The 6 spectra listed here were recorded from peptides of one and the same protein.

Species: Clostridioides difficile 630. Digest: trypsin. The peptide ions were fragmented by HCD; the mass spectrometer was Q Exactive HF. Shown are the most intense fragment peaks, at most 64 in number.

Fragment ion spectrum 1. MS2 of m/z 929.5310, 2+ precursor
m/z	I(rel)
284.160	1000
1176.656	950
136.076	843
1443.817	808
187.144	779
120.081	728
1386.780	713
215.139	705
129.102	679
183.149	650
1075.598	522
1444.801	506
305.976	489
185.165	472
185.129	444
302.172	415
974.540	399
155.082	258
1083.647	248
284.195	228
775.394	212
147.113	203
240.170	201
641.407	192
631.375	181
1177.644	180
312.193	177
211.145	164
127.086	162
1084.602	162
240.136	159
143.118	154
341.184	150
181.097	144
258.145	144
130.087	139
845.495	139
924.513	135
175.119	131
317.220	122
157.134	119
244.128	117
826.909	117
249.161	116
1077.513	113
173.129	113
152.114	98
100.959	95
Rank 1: TLSIGPITTETINSLGIK - 99%
Interpreted peaks:
- internal GP-CO, 127.086
- y1-H2O, 129.102
- y1-NH3, 130.087
- y1, 147.113
- internal GP, 155.082
- internal PI-CO, 183.149
- a2, 187.144
- internal PI, 211.145
- b2, 215.139
- internal SIG-H2O, 240.136
- internal SIG, 258.145
- b3-H2O, 284.160
- internal LGI, 284.195
- b3, 302.172
- internal PIT, 312.193
- y3, 317.220
- y6, 631.375
- y8, 845.495
- y9, 974.540
- y10, 1075.598
- y11, 1176.656
- y13, 1386.780
- y14, 1443.817

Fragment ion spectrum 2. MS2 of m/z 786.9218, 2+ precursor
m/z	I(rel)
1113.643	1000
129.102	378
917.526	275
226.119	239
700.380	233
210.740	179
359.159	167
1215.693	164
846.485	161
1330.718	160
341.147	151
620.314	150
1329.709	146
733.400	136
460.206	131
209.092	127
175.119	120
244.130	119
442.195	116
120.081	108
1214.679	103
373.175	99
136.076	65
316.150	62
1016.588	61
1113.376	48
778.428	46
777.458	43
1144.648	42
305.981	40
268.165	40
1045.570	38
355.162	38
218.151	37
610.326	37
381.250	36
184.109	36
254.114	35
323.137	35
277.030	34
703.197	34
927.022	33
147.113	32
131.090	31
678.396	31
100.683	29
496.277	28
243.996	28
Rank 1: DKDTPVALISWATR - 99%
Interpreted peaks:
- y1, 175.119
- b2-H2O, 226.119
- b2, 244.130
- internal PVA, 268.165
- b3-H2O, 341.147
- b3, 359.159
- internal PVAL, 381.250
- b4-H2O, 442.195
- b4, 460.206
- y5, 620.314
- y6, 733.400
- y7, 846.485
- y8, 917.526
- y9, 1016.588
- y10, 1113.643
- y11, 1214.679
- y12, 1329.709
- y12 isotope, 1330.718

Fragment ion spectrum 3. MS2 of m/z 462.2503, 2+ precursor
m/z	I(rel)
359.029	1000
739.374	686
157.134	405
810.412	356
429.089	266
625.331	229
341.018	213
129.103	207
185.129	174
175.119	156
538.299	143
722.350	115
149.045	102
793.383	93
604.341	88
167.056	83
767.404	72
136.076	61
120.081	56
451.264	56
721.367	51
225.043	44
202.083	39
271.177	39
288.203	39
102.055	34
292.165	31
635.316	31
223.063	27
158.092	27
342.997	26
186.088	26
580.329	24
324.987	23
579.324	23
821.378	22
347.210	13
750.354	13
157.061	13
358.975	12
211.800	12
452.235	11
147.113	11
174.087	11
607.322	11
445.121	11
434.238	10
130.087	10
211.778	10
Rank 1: LANSSYLR - 99%
Interpreted peaks:
- immonium Y, 136.076
- a2, 157.134
- y1-NH3, 158.092
- internal NS-CO, 174.087
- y1, 175.119
- b2, 185.129
- internal AN, 186.088
- internal NS, 202.083
- a3, 271.177
- y2, 288.203
- y3-NH3, 434.238
- y3, 451.264
- y4, 538.299
- y5-H2O, 607.322
- y5, 625.331
- y6-H2O, 721.367
- y6-NH3, 722.350
- y6, 739.374
- y7-NH3, 793.383
- y7, 810.412

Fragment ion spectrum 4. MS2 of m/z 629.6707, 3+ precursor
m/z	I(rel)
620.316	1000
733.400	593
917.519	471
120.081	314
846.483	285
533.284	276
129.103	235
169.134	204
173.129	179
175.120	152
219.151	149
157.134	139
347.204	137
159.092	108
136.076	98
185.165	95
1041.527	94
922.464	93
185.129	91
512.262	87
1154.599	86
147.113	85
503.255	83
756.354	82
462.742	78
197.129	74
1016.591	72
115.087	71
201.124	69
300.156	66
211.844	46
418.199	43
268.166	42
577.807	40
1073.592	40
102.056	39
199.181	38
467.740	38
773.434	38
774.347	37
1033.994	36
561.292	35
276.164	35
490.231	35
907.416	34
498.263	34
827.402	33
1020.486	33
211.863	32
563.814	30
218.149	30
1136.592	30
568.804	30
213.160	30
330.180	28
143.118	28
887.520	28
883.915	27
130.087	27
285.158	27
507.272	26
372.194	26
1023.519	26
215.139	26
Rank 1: EGKDKDTPVALISWATR - 99%
Interpreted peaks:
- a1, 102.056
- internal AL-CO, 157.134
- immonium W, 159.092
- internal PV-CO, 169.134
- internal IS-CO, 173.129
- y1, 175.120
- internal AL, 185.129
- internal PV, 197.129
- internal IS, 201.124
- internal PVA, 268.166
- y2, 276.164
- y3-NH3, 330.180
- y3, 347.204
- b10-H2O(2+), 512.262
- y4, 533.284
- b11-H2O(2+), 568.804
- b11(2+), 577.807
- y5, 620.316
- y6, 733.400
- b7-H2O, 756.354
- y7, 846.483
- y8, 917.519
- y9, 1016.591
- b10-H2O, 1023.519
- b10, 1041.527
- b11-H2O, 1136.592
- b11, 1154.599

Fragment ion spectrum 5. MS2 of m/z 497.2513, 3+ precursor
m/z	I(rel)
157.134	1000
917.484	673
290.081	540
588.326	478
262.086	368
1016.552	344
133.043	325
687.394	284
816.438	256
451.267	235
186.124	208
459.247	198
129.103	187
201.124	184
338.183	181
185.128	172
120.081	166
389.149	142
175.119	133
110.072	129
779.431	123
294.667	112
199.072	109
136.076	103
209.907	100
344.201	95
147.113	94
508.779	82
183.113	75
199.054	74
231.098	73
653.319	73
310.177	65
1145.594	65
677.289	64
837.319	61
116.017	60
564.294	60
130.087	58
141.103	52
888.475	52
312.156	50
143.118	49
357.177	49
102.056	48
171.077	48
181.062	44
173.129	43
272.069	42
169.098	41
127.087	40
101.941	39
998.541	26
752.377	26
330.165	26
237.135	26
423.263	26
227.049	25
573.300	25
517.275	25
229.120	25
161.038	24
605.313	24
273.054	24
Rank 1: AIC[Carbamidomethyl]EVTEVHIYR - 99%
Interpreted peaks:
- immonium E, 102.056
- immonium H, 110.072
- immonium C(cam), 133.043
- immonium Y, 136.076
- a2, 157.134
- internal VT-CO, 173.129
- y1, 175.119
- internal VT-H2O, 183.113
- b2, 185.128
- internal VT, 201.124
- internal EV, 229.120
- internal TE, 231.098
- internal VH, 237.135
- internal C[Carbamidomethyl]E-CO, 262.086
- internal C[Carbamidomethyl]E-H2O, 272.069
- internal C[Carbamidomethyl]E, 290.081
- y4(2+), 294.667
- internal EVT-H2O, 312.156
- internal EVT, 330.165
- y2, 338.183
- y5(2+), 344.201
- internal C[Carbamidomethyl]EV, 389.149
- y3, 451.267
- y7(2+), 459.247
- y8(2+), 508.779
- y9-H2O(2+), 564.294
- y9(2+), 573.300
- y4, 588.326
- y10(2+), 653.319
- y5, 687.394
- y6, 816.438
- y7, 917.484
- y8-H2O, 998.541
- y8, 1016.552
- y9, 1145.594

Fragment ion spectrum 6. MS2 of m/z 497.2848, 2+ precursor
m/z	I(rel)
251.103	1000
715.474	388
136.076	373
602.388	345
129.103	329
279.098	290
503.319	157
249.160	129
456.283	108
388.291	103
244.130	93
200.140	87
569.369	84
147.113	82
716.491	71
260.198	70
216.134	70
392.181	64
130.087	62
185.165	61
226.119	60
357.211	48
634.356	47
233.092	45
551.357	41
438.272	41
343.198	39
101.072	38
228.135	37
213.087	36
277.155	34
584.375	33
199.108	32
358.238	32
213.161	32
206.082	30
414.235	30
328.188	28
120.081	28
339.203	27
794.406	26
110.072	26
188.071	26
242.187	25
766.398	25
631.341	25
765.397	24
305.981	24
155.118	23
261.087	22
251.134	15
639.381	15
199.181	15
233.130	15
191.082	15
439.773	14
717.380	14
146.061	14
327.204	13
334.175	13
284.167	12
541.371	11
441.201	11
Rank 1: DYLVDKLK - 99%
Interpreted peaks:
- y1-H2O, 129.103
- y1-NH3, 130.087
- immonium Y, 136.076
- y1, 147.113
- internal LV-CO, 185.165
- internal LV, 213.161
- internal DK-CO, 216.134
- y2-H2O, 242.187
- internal DK, 244.130
- internal YL-CO, 249.160
- a2, 251.103
- y2, 260.198
- b2-H2O, 261.087
- internal YL, 277.155
- b2, 279.098
- internal LVD, 328.188
- internal VDK, 343.198
- internal DKL, 357.211
- y6(2+), 358.238
- y3, 388.291
- b3, 392.181
- y7(2+), 439.773
- internal LVDK, 456.283
- y4, 503.319
- y5-H2O, 584.375
- y5, 602.388
- y6, 715.474

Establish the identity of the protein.
uroporphyrinogen-III C-methyltransferase (cobA + hemD, Q180R8).

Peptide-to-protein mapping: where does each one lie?
LANSSYLR (37-44), EGKDKDTPVALISWATR (186-202), DKDTPVALISWATR (189-202), DYLVDKLK (392-399), AICEVTEVHIYR (400-411), TLSIGPITTETINSLGIK (462-479).

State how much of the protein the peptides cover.
13% of the protein: 63 of 499 residues.